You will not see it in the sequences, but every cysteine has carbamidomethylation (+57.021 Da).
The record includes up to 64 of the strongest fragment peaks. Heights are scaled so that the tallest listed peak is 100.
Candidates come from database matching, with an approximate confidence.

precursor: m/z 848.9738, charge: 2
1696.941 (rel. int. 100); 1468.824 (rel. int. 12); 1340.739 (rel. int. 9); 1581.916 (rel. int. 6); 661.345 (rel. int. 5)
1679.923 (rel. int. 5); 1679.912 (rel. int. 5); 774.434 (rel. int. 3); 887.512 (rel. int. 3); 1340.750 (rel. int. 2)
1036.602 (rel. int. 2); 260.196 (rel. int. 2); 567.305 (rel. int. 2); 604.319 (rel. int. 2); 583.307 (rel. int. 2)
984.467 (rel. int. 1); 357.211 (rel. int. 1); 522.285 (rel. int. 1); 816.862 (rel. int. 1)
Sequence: DIKPENLLLGSAGELK
Estimated confidence: 99%
Modified residues: none; Formula: C75H129N19O25; Calculated mass: 1695.9407 Da; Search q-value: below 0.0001; Protein: Aurora kinase A (AURKA, Q2TA06); Species: Bos taurus; Stretches of unproven order: P4-E5, N6-L7, G10-E14, L15-K16
Annotation:
1696.94	p
1468.82	y14
1340.74	y13
1581.92	y15
661.35	y7
774.43	y8
887.51	y9
1036.60	b9
260.20	y2
583.31	b5
357.21	b3

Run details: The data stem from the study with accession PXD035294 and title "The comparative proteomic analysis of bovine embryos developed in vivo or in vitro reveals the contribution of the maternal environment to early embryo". Sampled organism(s): Bos taurus. Conditions of this sample: material: pool of 4 embryos; time: 8-12 cell stage. The proteins were cleaved with trypsin. MS instrument: timsTOF.